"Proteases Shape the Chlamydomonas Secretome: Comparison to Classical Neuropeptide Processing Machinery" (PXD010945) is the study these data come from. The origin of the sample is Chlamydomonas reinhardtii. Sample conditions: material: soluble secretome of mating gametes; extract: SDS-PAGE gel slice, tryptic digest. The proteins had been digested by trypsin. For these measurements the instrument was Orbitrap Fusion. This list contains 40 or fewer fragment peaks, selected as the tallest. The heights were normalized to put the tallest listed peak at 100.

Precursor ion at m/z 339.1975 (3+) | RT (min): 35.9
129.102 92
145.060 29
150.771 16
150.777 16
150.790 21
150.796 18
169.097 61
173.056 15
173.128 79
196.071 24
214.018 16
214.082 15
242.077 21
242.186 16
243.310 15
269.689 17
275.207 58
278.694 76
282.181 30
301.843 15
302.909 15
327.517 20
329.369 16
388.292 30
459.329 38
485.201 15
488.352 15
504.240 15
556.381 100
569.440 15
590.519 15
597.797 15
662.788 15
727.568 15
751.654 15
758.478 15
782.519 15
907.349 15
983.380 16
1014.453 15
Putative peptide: DGSSIPAIKK (prob. 99%)
Modifications: none
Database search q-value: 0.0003
Species: Chlamydomonas reinhardtii
Observed mass: 1014.571 Da
Assigned peaks: 556.381 y5, 129.102 y1-H2O, 278.694 y5(2+), 275.207 y2, 459.329 y4, 282.181 IPA internal, 388.292 y3, 145.060 a2, 242.077 b3-H2O, 173.056 b2